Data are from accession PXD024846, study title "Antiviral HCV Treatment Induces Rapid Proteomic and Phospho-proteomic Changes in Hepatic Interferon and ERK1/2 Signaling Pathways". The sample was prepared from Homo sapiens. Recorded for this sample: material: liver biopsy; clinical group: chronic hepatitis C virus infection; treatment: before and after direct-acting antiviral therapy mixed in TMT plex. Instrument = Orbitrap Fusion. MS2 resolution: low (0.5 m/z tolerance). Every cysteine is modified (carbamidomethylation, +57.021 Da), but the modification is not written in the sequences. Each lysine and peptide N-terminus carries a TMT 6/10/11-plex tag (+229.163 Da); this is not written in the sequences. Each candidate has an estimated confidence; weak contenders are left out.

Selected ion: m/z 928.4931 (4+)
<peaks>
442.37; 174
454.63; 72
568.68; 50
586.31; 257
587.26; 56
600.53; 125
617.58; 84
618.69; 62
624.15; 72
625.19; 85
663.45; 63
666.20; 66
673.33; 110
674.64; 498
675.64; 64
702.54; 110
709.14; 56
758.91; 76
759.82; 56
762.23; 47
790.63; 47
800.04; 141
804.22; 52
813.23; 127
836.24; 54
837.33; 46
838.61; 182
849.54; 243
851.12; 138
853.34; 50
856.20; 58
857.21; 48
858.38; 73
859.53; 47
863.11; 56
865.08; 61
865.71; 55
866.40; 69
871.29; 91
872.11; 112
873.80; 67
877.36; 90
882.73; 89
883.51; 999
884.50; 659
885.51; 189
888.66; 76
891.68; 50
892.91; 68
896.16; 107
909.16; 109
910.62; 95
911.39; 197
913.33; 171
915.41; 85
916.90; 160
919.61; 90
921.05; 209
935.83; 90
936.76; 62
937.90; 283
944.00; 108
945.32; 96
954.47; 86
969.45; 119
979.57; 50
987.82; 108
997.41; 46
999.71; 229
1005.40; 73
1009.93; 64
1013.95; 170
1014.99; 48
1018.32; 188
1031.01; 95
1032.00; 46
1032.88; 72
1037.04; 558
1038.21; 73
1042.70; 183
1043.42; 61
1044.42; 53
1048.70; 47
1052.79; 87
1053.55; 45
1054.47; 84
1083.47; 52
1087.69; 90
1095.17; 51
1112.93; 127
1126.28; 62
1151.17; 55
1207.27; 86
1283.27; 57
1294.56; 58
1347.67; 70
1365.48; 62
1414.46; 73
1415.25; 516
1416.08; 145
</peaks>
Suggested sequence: HKS(ph)DVEIPATVTAFSFEDDTVPLSPLK
P(correct): 98%
Precursor error: -0.8 ppm
Intensity explained: 28%
Protein match: Gamma-adducin (ADD3, Q9UEY8)
Annotated peaks: y6 883.51; y6 iso1 884.50; b7++ 674.64; y3 586.31; b14++ 1018.32; y6++ 442.37; y4 673.33; b12++ 909.16; b20+++ 910.62; b15-H2O++ 1052.79; b22-H3PO4++ 1414.46; b7 1347.67; y3 iso1 587.26; b3 891.68